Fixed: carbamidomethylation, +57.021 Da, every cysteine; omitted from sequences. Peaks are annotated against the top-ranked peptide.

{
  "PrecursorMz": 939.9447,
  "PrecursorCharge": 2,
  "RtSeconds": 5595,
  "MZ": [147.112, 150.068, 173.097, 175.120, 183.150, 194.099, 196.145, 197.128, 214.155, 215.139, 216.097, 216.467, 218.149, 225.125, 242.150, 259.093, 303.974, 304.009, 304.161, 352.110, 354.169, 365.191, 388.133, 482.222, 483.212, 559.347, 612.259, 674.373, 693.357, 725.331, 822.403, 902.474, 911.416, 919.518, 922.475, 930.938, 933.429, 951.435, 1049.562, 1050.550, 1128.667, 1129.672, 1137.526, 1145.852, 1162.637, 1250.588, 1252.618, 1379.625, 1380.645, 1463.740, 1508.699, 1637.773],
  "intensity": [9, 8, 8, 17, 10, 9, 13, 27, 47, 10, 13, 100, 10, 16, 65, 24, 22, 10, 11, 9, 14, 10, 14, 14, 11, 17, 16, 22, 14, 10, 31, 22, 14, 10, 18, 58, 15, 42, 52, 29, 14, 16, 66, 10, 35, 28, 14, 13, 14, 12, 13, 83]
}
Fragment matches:
* 175.12 = y_1 +R
* 304.16 = y_2 +E
* 693.36 = y_5 +EFI
* 822.40 = y_6 +E
* 951.44 = y_7 +E
* 1137.53 = y_8 +W
* 1250.59 = y_9 +L
* 1379.63 = y_10 +E
* 1508.70 = y_11 +E
* 242.15 = b_2 +QI
* 933.43 = y_7-H2O
* 225.13 = b_2-NH3
* 354.17 = b_3-NH3
* 482.22 = b_4-H2O
* 483.21 = b_4-NH3
* 612.26 = b_5-NH3
* 725.33 = b_6-NH3
* 911.42 = b_7-NH3
* 214.16 = a_2
* 930.94 = precursor-H2O²⁺
* 259.09 = int. EE
* 388.13 = int. EEE
Assignment: QIEEELWEEEFIER
How sure: 99%
Modified residues: none | Elemental formula: C84H123N19O30 | Calculated mass: 1877.8683 Da | Precursor error: +3.5 ppm | Measured neutral mass: 1877.875 Da

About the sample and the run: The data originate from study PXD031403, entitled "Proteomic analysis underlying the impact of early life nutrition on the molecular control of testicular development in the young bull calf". The sample is from Bos taurus. The sample: material: testes parenchyma. The protein sample was treated with trypsin for digestion. For these measurements the instrument was Q Exactive and fragmentation was done by HCD.